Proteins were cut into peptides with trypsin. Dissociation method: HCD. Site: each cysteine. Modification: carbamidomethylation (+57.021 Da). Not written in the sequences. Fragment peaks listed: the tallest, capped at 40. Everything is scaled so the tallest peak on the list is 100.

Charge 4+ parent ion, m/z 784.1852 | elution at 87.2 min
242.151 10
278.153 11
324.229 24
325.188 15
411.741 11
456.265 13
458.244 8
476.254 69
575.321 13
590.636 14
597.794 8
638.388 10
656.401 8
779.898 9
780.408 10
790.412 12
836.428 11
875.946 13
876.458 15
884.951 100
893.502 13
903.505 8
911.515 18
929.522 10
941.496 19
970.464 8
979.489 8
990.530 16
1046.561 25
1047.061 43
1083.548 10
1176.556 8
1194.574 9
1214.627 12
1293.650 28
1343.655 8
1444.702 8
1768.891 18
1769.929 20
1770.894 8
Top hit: SLLQTITTALPIIPNLTESHSLSQVPTMK [99%]
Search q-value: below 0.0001
Order taken from the database: S1-I6, T7-A9, P11-I12, N15-L16, S19-H20, S23-Q24, P26-T27, M28-K29
Explained peaks:
* 242.151 = int LQ
* 278.153 = y_2+
* 324.229 = int LPI
* 325.188 = int IPN
* 458.244 = y_4-H2O+
* 476.254 = y_4+
* 575.321 = y_5+
* 638.388 = b_6-H2O+
* 656.401 = b_6+
* 790.412 = y_7+
* 836.428 = y_15++
* 875.946 = y_16-H2O++
* 884.951 = y_16++
* 903.505 = y_8+
* 911.515 = b_9-H2O+
* 929.522 = b_9+
* 941.496 = y_17++
* 990.530 = y_9+
* 1046.561 = y_19++
* 1047.061 = y_19++ M+1
* 1214.627 = y_11+
* 1343.655 = y_12+
* 1444.702 = y_13+
* 1768.891 = y_16+